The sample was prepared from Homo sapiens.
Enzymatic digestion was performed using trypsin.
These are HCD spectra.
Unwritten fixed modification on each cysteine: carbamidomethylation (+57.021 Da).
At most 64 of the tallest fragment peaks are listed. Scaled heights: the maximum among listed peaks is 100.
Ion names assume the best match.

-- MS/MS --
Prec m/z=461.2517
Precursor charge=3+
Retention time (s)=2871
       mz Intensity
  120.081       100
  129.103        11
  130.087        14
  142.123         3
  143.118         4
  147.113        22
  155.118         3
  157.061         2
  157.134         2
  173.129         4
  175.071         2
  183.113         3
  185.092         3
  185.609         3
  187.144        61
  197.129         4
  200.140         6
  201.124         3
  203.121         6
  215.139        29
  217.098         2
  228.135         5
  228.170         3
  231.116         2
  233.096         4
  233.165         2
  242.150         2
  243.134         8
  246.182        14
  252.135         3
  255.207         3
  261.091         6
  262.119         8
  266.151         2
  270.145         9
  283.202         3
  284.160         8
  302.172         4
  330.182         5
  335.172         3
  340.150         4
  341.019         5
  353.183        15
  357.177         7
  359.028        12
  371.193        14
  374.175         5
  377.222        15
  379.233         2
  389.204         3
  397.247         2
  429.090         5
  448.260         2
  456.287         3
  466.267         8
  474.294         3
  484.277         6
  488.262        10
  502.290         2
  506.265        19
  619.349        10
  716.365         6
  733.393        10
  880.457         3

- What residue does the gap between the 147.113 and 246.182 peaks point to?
  Delta = 99.069; match: valine (V) (residue mass 99.068).

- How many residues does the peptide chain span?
  It has 12 residues.

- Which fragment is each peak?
    147.11 y1+
  246.18 y2+
  377.22 y3+
  506.27 y4+
  619.35 y5+
  733.39 y6+
  880.46 y7+
  215.14 b2+
  302.17 b3+
  389.20 b4+
  502.29 b5+
  129.10 y1-H2O+
  130.09 y1-NH3+
  228.17 y2-H2O+
  716.37 y6-NH3+
  197.13 b2-H2O+
  284.16 b3-H2O+
  371.19 b4-H2O+
  484.28 b5-H2O+
  187.14 a2+
  474.29 a5+
  157.06 internal SS-H2O
  173.13 internal LS-CO
  175.07 internal SS
  183.11 internal LS-H2O
  200.14 internal NI-CO
  201.12 internal LS
  203.12 internal MV-CO
  228.14 internal NI
  231.12 internal MV
  233.10 internal EM-CO
  243.13 internal IE
  261.09 internal EM
  262.12 internal FN
  357.18 internal NIE
  374.18 internal IEM
  120.08 imm. F

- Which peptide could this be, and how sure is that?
  1. TLSSIFNIEMVK | 99%

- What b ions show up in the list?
  b2, b3, b4 and b5.